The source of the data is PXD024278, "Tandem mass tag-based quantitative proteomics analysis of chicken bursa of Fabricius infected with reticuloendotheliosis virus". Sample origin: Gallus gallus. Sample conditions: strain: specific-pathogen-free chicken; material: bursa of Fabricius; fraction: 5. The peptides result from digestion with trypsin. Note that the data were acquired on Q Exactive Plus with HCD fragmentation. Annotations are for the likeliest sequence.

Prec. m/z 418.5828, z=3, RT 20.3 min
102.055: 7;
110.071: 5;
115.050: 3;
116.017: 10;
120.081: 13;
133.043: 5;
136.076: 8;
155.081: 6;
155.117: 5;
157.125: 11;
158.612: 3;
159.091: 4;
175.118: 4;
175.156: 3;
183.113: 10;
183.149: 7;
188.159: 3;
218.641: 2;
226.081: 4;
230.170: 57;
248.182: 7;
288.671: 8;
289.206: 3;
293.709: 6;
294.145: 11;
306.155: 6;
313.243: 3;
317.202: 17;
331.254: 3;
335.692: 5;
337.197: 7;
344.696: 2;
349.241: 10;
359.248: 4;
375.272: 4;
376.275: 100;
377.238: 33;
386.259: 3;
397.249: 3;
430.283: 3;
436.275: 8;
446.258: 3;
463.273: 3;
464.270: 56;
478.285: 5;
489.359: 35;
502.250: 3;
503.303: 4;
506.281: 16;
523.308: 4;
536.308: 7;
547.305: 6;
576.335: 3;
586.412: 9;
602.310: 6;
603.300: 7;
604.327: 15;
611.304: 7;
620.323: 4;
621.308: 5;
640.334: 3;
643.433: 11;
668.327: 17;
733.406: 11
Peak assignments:
m/z 376.275: y(1)+ +K(+229.16)
m/z 489.359: y(2)+ +L
m/z 586.412: y(3)+ +P
m/z 293.709: y(3)++
m/z 643.433: y(4)+ +G
m/z 317.202: b(1)+ +(+229.16)-S
m/z 464.270: b(2)+ +F
m/z 611.304: b(3)+ +M(+15.99)
m/z 668.327: b(4)+ +G
m/z 359.248: y(1)-NH3+
m/z 446.258: b(2)-H2O+
m/z 547.305: b(3)-CH4SO+
m/z 604.327: b(4)-CH4SO+
m/z 289.206: a(1)+
m/z 436.275: a(2)+
m/z 640.334: a(4)+
m/z 397.249: parent-CH4SO+++
m/z 155.081: GP internal
m/z 120.081: imm F
m/z 230.170: tag ion
Peptide: (+229.16)-SFM(+15.99)GPLK(+229.16)
Est. probability: 99%
Also possible: nothing close
Modifications: a TMT 6/10/11-plex tag on the N-terminus, oxidation on M3 and a TMT 6/10/11-plex tag on K7
Precursor error: +0.8 ppm
Matched intensity: 58%
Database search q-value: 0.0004